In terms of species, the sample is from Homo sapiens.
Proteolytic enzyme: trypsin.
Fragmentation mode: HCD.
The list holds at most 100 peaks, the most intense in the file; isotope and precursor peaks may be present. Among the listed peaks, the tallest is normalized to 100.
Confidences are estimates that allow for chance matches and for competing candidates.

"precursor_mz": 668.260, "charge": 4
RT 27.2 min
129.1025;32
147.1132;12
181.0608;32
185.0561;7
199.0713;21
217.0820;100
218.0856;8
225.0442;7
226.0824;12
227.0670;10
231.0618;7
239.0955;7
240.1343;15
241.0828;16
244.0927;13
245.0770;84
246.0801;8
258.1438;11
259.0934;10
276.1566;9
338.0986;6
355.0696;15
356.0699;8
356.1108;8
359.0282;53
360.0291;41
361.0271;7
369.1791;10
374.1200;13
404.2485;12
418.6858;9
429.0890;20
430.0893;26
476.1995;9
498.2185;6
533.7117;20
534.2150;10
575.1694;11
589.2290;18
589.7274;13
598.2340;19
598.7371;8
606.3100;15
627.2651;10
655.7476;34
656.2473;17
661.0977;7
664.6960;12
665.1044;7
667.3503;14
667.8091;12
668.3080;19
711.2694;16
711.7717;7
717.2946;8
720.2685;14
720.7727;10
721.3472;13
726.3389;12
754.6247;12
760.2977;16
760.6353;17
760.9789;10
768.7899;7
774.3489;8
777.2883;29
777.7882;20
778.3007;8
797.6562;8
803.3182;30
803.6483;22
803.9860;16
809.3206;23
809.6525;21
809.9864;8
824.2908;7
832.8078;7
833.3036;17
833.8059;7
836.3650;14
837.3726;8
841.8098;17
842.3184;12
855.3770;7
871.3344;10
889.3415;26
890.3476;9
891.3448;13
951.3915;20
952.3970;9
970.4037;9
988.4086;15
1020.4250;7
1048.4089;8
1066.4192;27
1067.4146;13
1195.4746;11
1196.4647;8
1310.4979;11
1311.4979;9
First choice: DEEEEKEVENEDEDDDDSDKEK (confidence 99%)
PTMs: none; From protein: BRCA2 and CDKN1A-interacting protein (BCCIP, Q9P287); Location: 25-46; Taxon: Homo sapiens; Precursor neutral mass: 2669.011 Da
Identified fragments: 129.1025 is y1-H2O, 147.1132 is y1, 217.0820 is a2, 218.0856 is a2 M+1, 226.0824 is int. EN-H2O, 227.0670 is b2-H2O, 231.0618 is int. DD, 241.0828 is int. EE-H2O, 244.0927 is int. EN, 245.0770 is b2, 246.0801 is b2 M+1, 258.1438 is y2-H2O, 259.0934 is int. EE, 276.1566 is y2, 356.1108 is b3-H2O, 374.1200 is b3, 404.2485 is y3, 418.6858 is y7 2+, 476.1995 is y8 2+, 533.7117 is y9 2+, 534.2150 is y9 2+ M+1, 589.2290 is y10-H2O 2+, 589.7274 is y10-H2O 2+ M+1, 598.2340 is y10 2+, 598.7371 is y10 2+ M+1, 606.3100 is y5, 655.7476 is y11 2+, 656.2473 is y11 2+ M+1, 711.2694 is y12-H2O 2+, 711.7717 is y12-H2O 2+ M+1, 720.2685 is y12 2+, 720.7727 is y12 2+ M+1, 760.2977 is b6, 777.2883 is y13 2+, 777.7882 is y13 2+ M+1, 809.3206 is y20 3+, 809.6525 is y20 3+ M+1, 809.9864 is y20 3+ M+2, 832.8078 is y14-H2O 2+, 833.3036 is y14-NH3 2+, 833.8059 is y14-NH3 2+ M+1, 836.3650 is y7, 837.3726 is y7 M+1, 841.8098 is y14 2+, 842.3184 is y14 2+ M+1, 871.3344 is b7-H2O, 889.3415 is b7, 890.3476 is b7 M+1, 891.3448 is y15 2+, 951.3915 is y8, 952.3970 is y8 M+1, 970.4037 is b8-H2O, 988.4086 is b8, 1048.4089 is y9-H2O, 1066.4192 is y9, 1067.4146 is y9 M+1, 1195.4746 is y10, 1310.4979 is y11, 1311.4979 is y11 M+1